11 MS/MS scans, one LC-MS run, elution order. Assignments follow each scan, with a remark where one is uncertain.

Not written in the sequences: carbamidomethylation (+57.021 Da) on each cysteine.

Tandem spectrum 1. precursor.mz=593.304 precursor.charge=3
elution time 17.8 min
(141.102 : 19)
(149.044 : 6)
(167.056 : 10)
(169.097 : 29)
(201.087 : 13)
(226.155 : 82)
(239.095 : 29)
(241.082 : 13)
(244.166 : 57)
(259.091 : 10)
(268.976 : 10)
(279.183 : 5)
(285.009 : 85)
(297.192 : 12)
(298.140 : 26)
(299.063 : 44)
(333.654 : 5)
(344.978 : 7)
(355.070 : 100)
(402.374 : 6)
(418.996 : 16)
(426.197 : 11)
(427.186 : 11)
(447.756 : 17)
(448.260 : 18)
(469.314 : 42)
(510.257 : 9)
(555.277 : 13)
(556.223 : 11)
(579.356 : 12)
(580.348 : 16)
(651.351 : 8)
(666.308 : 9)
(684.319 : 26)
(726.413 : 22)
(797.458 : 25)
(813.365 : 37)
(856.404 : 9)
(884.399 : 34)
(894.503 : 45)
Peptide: KPAEEEEAPAEQPKPK [99%]
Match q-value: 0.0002
Taxon: Madurella mycetomatis
Termini: one end was not made by the enzyme
Residues whose order the peaks leave open: K1-P2, E11-Q12, P13-K14, P15-K16
Fragment assignments: 141.102: int(PA-CO), 169.097: int(PA), 201.087: int(AE), 226.155: b2, 241.082: int(EE-H2O), 244.166: y2, 259.091: int(EE), 279.183: b3-H2O, 297.192: b3, 298.140: int(PAE), 426.197: int(PAEQ), 447.756: y8 2+, 448.260: y8 2+ isotope, 469.314: y4, 555.277: b5, 556.223: int(PAEEE), 580.348: y5-NH3, 651.351: int(PAEQPK), 666.308: b6-H2O, 684.319: b6, 726.413: y6, 797.458: y7, 813.365: b7, 856.404: a8, 884.399: b8, 894.503: y8

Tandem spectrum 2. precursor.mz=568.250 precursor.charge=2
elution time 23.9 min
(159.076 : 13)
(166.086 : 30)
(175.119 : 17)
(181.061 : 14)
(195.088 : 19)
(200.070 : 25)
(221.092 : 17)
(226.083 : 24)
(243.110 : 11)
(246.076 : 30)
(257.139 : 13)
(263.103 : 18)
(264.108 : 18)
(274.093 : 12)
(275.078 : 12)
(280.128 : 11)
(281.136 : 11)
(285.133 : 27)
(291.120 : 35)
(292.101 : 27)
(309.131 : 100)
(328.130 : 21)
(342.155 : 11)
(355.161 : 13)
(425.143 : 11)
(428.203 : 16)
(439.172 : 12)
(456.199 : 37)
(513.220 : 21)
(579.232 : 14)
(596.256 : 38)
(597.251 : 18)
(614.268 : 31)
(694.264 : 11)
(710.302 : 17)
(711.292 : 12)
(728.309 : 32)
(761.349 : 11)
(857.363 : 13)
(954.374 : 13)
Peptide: NGHFGTNQNF [99%]
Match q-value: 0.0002
Taxon: Madurella mycetomatis
Termini: one end was not made by the enzyme
Residues whose order the peaks leave open: N1-H3
Fragment assignments: 159.076: int(GT), 166.086: y1, 195.088: int(GH), 243.110: int(NQ), 257.139: int(HF-CO), 263.103: y2-NH3, 280.128: y2, 281.136: a3, 285.133: int(HF), 291.120: b3-H2O, 292.101: b3-NH3, 309.131: b3, 342.155: int(GHF), 428.203: a4, 439.172: b4-NH3, 456.199: b4, 513.220: b5, 596.256: b6-H2O, 614.268: b6, 710.302: b7-H2O, 711.292: b7-NH3, 728.309: b7

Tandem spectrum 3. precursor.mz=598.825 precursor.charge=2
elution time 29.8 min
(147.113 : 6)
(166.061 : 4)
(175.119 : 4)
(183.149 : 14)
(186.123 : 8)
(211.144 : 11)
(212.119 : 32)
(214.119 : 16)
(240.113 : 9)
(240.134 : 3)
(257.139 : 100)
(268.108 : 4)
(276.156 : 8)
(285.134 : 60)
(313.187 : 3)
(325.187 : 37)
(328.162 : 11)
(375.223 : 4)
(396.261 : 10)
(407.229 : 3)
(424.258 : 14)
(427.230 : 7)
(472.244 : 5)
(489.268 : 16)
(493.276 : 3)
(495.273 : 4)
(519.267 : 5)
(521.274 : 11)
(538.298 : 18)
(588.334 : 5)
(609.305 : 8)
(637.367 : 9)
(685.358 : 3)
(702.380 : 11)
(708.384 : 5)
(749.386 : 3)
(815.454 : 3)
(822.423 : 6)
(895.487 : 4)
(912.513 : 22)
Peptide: HFPINVNVEK [99%]
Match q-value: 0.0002
Taxon: Madurella mycetomatis
Termini: one end was not made by the enzyme
Residues whose order the peaks leave open: H1-F2
Fragment assignments: 147.113: y1, 183.149: int(PI-CO), 186.123: int(NV-CO), 211.144: int(PI), 214.119: int(NV), 257.139: a2, 276.156: y2, 285.134: b2, 313.187: int(VNV), 325.187: int(PIN), 328.162: int(NVN), 375.223: y3, 424.258: int(PINV), 427.230: int(NVNV), 472.244: y4-NH3, 489.268: y4, 495.273: b4, 538.298: int(PINVN), 588.334: y5, 609.305: b5, 637.367: int(PINVNV), 685.358: y6-NH3, 702.380: y6, 708.384: b6, 815.454: y7, 822.423: b7, 895.487: y8-NH3, 912.513: y8

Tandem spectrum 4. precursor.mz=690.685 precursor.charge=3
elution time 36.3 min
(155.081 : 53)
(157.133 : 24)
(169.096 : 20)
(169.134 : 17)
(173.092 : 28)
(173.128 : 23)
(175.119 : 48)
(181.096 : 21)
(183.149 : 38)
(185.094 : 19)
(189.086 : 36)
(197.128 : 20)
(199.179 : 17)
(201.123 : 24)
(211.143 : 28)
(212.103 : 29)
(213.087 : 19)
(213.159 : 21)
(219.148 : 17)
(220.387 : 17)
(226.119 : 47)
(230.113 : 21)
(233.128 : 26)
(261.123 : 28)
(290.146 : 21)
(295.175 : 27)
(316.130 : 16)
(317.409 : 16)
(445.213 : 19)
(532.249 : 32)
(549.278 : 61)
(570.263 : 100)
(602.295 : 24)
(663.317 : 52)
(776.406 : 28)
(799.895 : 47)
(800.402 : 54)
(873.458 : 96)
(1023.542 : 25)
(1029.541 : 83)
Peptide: ATAIDPNRSN[Deamidated]GVPLNPYNR [80%]; ATAIDPN[Deamidated]RSNGVPLNPYNR [10%]
Taxon: Madurella mycetomatis
Fragment assignments (first sequence): 155.081: b2-H2O, 169.134: int(VP-CO), 173.092: b2, 175.119: y1, 183.149: int(PL-CO), 185.094: int(DP-CO), 197.128: int(VP), 211.143: int(PL), 212.103: int(PN), 213.087: int(DP), 226.119: b3-H2O, 233.128: int(PY-CO), 261.123: int(PY), 532.249: y4-NH3, 549.278: y4, 570.263: int(PNRSN[Deamidated]), 663.317: y5, 776.406: y6, 799.895: y14 2+, 800.402: y14 2+ isotope, 873.458: y7, 1029.541: y9

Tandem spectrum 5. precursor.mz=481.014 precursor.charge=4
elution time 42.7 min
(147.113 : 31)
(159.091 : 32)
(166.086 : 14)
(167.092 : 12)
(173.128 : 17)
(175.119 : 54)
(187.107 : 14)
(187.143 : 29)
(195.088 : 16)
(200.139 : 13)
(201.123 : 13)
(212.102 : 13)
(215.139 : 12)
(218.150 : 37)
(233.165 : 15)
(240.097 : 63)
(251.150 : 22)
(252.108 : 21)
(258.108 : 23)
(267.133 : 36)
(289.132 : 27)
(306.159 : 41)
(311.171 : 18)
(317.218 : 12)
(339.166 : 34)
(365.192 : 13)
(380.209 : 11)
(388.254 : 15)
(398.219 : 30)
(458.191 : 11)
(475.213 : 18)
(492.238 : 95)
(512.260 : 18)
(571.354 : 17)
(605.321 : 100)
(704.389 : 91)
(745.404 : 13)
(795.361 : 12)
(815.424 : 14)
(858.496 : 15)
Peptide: FIHNLGSVGHIEDIAVAK selected as M+1 [90%]
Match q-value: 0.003
Taxon: Madurella mycetomatis
Residues whose order the peaks leave open: F1-H3, L5-H10, E12-I14
Fragment assignments: 147.113: y1, 200.139: y2-H2O, 201.123: y2-NH3, 218.150: y2, 233.165: a2, 317.218: y3, 380.209: b3-H2O, 388.254: y4, 398.219: b3, 512.260: b4, 745.404: y7, 858.496: y8

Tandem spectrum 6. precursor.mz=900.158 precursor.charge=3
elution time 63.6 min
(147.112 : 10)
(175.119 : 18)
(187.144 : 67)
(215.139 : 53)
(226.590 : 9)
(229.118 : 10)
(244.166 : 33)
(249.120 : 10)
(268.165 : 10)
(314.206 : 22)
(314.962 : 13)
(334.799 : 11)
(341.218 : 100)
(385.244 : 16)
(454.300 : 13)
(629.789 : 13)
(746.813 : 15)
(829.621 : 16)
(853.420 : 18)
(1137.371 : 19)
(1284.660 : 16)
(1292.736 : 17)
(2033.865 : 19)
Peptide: TLVAIGTHDLDTIKGPFTYEALPPK selected as M+1 [90%]
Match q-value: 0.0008
Taxon: Madurella mycetomatis
Residues whose order the peaks leave open: T1-L2, I5-A21
Fragment assignments: 147.112: y1, 187.144: a2, 215.139: b2, 229.118: int(DL), 244.166: y2, 314.206: b3, 341.218: y3, 385.244: b4, 454.300: y4

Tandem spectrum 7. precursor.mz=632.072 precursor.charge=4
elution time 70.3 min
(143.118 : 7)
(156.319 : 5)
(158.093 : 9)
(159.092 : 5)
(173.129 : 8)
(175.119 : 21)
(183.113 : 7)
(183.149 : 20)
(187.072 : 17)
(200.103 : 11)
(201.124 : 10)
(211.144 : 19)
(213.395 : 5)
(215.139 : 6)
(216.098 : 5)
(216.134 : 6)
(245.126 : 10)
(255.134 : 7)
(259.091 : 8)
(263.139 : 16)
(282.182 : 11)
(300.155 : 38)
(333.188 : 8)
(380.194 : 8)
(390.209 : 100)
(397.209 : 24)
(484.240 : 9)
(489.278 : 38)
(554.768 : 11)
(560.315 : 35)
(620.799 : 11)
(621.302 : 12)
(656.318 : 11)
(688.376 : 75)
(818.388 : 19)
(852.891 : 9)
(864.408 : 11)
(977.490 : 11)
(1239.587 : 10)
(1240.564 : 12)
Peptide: SKEEFDKIMMPLADSLGAAVGASR selected as M+2 [99%]
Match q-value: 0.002
Taxon: Madurella mycetomatis
Residues whose order the peaks leave open: S1-K2, E3-K7, P11-D14, S15-L16, G17-A18, A22-S23
Fragment assignments: 158.093: y1-NH3, 173.129: int(SL-CO), 175.119: y1, 183.113: int(SL-H2O), 183.149: int(PL-CO), 187.072: int(AD), 200.103: int(GAA), 201.124: int(SL), 211.144: int(PL), 216.098: int(GAS), 216.134: b2, 245.126: y2-NH3, 259.091: int(EE), 282.182: int(PLA), 300.155: int(LAD), 333.188: y3, 390.209: y4, 397.209: int(PLAD), 484.240: int(PLADS), 489.278: y5, 554.768: b9 2+, 560.315: y6, 688.376: y8, 818.388: b14 2+, 852.891: b15-H2O 2+, 864.408: b7, 977.490: b8, 1239.587: b10

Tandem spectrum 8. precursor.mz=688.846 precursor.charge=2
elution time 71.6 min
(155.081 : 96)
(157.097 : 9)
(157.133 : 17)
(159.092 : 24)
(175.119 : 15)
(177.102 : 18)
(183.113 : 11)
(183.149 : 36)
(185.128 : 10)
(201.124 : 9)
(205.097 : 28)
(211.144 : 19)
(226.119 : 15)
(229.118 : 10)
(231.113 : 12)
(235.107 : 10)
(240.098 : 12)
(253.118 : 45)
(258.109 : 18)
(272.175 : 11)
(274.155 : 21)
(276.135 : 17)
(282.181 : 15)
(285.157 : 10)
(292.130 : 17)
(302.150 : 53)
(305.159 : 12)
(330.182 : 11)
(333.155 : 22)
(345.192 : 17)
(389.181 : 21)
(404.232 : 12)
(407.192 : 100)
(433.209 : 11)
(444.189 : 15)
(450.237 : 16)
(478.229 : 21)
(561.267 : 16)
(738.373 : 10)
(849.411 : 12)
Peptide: GAFGVEQPIAPGFS [90%]
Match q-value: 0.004
Taxon: Madurella mycetomatis
Termini: one end was not made by the enzyme
Residues whose order the peaks leave open: G1-F3, V5-E6, Q7-I9, P11-G12, F13-S14
Fragment assignments: 226.119: int(APG), 235.107: y2-H2O, 253.118: y2, 276.135: b3, 282.181: int(PIA), 292.130: y3-H2O, 302.150: int(PGF), 305.159: a4, 333.155: b4, 389.181: y4-H2O, 407.192: y4, 433.209: int(FGVE), 478.229: y5, 561.267: b6

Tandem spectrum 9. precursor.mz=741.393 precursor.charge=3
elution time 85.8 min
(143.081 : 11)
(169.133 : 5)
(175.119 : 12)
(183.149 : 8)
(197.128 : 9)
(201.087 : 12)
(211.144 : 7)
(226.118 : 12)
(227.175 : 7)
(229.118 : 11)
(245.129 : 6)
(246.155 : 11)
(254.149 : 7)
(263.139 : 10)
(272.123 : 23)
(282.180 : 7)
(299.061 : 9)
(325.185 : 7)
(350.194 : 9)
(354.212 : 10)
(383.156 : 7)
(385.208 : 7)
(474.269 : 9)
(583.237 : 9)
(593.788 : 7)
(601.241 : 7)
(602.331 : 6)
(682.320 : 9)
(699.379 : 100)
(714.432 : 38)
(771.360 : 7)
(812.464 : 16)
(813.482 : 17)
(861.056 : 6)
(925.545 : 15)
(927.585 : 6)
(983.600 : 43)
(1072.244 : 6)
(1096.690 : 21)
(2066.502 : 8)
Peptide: EAVEGDVAANLDLLIPQVEAR [99%]
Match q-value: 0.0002
Taxon: Madurella mycetomatis
Termini: one end was not made by the enzyme
Residues whose order the peaks leave open: E1-A2, V3-D6, V7-A8, A9-L13, V18-E19
Fragment assignments: 175.119: y1, 201.087: b2, 246.155: y2, 272.123: int(GDV), 325.185: int(PQV), 350.194: y6 2+, 474.269: y4, 583.237: b6-H2O, 601.241: b6, 602.331: y5, 699.379: y6, 771.360: b8, 812.464: y7, 925.545: y8

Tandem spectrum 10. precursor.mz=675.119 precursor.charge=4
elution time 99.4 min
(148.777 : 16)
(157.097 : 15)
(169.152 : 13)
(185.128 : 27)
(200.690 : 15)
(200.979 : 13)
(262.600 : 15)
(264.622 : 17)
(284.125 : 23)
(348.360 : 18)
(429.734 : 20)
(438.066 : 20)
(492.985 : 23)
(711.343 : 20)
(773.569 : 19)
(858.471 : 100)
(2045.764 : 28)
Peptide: ALSPPAESLDKFIEQVIPADILSSR selected as M+1 [60%]; something else [40%]
Fragment assignments: 185.128: b2, 284.125: int(PAD), 429.734: y8 2+, 858.471: y8

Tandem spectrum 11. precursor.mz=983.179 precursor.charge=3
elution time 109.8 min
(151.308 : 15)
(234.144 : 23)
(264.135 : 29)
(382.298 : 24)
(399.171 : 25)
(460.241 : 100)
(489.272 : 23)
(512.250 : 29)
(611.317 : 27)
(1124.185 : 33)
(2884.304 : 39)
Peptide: IIFDLINGEYADVPTTLPDWLVPESK selected as M+2 [55%]; something else [45%]
Fragment assignments: 234.144: y2, 460.241: y4, 489.272: b4, 512.250: int(LPDW), 611.317: int(PDWLV)

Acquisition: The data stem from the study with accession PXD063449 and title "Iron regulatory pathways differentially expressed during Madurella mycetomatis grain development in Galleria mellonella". Source species: Madurella mycetomatis. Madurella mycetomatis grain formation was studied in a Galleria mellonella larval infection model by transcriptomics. Recorded for this sample: strain: MM55; material: mycelia; treatment: iron limitation; time: 7 days; medium: iron-deplete yeast nitrogen base with glucose and glutamine, pH 6.5; extract: SDS lysate, FASP tryptic digest. Digest: trypsin. Spectra were acquired by HCD fragmentation; the instrument was Q Exactive.